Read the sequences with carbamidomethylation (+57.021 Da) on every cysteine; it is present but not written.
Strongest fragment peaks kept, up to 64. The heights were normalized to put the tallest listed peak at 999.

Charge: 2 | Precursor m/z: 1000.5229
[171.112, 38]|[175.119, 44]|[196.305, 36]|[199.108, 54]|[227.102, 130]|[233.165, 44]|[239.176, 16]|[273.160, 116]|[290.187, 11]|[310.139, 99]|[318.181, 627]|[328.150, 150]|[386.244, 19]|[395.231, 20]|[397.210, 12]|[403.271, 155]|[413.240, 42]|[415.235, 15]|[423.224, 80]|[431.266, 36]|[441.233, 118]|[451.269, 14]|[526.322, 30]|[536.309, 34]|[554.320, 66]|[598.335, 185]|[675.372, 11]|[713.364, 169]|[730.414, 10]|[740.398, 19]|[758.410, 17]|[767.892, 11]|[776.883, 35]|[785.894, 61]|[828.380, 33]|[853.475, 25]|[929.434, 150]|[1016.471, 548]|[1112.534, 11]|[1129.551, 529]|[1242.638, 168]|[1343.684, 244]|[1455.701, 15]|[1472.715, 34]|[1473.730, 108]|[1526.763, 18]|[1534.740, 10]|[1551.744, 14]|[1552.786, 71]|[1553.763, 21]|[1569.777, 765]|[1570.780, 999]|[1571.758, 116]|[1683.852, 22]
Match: LGFLPETIISTDDFYLR [high]
Modified residues: none | Precursor mass error: +0.5 ppm | Intensity explained: 86% | Protein match: 3-phytase (SMACR_08881, A0A8S9A3P7) | Species: Sordaria macrospora | Measured neutral mass: 1999.031 Da
Assigned peaks:
[171.112, 38] (b(2))|[175.119, 44] (y(1))|[196.305, 36] (unknown)|[199.108, 54] (int(PE-28))|[227.102, 130] (int(PE))|[233.165, 44] (unknown)|[239.176, 16] (unknown)|[273.160, 116] (unknown)|[290.187, 11] (a(3))|[310.139, 99] (int(PET-18))|[318.181, 627] (b(3))|[328.150, 150] (int(PET))|[386.244, 19] (unknown)|[395.231, 20] (unknown)|[397.210, 12] (unknown)|[403.271, 155] (a(4))|[413.240, 42] (unknown)|[415.235, 15] (int(GFLP))|[423.224, 80] (unknown)|[431.266, 36] (b(4))|[441.233, 118] (int(LPET))|[451.269, 14] (y(3))|[526.322, 30] (unknown)|[536.309, 34] (unknown)|[554.320, 66] (int(PETII))|[598.335, 185] (y(4))|[675.372, 11] (unknown)|[713.364, 169] (y(5))|[730.414, 10] (a(7))|[740.398, 19] (b(7)-18)|[758.410, 17] (b(7))|[767.892, 11] (unknown)|[776.883, 35] (y(13)-17^2+)|[785.894, 61] (unknown)|[828.380, 33] (y(6))|[853.475, 25] (b(8)-18)|[929.434, 150] (y(7))|[1016.471, 548] (y(8))|[1112.534, 11] (y(9)-17)|[1129.551, 529] (y(9))|[1242.638, 168] (y(10))|[1343.684, 244] (y(11))|[1455.701, 15] (y(12)-17)|[1472.715, 34] (y(12))|[1473.730, 108] (unknown)|[1526.763, 18] (unknown)|[1534.740, 10] (unknown)|[1551.744, 14] (unknown)|[1552.786, 71] (unknown)|[1553.763, 21] (unknown)|[1569.777, 765] (y(13))|[1570.780, 999] (y(13) iso1)|[1571.758, 116] (unknown)|[1683.852, 22] (unknown)

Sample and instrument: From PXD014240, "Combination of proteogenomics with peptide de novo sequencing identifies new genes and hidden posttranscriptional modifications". In terms of species, the sample is from Sordaria macrospora. Conditions of this sample: strain: R19027 (wild type); genotype: wild type; genome: PRJNA391581; material: mycelium; time: 7 days; medium: BMM liquid medium; method: trypsin digestion, pH 8. Digestion protease: trypsin.